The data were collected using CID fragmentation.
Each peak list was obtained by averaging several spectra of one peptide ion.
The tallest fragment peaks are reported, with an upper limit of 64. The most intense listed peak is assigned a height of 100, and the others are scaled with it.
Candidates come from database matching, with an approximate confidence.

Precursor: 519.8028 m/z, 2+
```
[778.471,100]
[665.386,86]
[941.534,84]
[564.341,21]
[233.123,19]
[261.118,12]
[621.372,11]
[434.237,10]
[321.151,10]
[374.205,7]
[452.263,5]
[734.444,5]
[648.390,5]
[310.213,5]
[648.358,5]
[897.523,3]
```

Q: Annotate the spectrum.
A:
233.12,a2
261.12,b2
321.15,y2-NH3
374.21,b3
434.24,y3-NH3
564.34,y4
648.36,y5-NH3
665.39,y5
778.47,y6
941.53,y7

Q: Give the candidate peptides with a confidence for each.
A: PYITLLYR (secure)